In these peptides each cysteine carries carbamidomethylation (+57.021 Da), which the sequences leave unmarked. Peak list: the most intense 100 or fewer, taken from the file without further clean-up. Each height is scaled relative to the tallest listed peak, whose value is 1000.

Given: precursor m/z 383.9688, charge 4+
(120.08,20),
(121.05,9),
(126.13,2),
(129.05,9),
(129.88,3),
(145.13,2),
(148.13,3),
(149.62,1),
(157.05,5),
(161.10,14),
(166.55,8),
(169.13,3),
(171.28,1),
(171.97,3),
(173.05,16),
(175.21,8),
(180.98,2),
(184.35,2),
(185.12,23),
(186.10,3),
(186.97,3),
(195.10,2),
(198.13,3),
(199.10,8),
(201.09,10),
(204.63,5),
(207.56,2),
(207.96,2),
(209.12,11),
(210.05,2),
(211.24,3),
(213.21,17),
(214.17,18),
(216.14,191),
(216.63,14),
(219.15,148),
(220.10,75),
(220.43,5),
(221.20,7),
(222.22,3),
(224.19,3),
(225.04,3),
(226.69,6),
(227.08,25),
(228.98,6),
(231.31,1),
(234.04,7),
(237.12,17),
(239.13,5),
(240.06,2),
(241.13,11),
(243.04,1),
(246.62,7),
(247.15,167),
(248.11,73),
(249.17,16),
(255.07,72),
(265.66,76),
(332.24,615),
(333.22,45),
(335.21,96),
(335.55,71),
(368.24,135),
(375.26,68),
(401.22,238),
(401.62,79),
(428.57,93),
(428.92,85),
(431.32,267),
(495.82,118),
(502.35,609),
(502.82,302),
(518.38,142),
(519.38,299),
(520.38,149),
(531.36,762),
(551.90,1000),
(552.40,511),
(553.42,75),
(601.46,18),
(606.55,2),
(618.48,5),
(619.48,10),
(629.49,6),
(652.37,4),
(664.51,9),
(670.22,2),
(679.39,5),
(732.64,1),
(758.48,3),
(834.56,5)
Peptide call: RLGAEHPIEVVGQK - uncertain
Observed mass: 1531.846 Da
Interpreted peaks: 216.14 [y4 2+], 265.66 [y5 2+], 332.24 [y3], 335.21 [b9 3+], 368.24 [b10 3+], 401.22 [b11 3+], 428.92 [b8-H2O 2+], 431.32 [y4], 502.35 [b9 2+], 551.90 [b10 2+]

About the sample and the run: The biological material was derived from Acidithiobacillus caldus. Part of a biomining project studying planktonic and mineral-attached (biofilm) cells of acidophilic bacteria during chalcopyrite bioleaching, alone or in combinations and inoculation orders. This dataset holds proteomes of planktonic Acidithiobacillus caldus cells. Experimental condition: material: planktonic cells. The proteins were cleaved with trypsin. Acquisition was done on LTQ Orbitrap Elite. Fragment masses are of low resolution, good to about 0.5 m/z.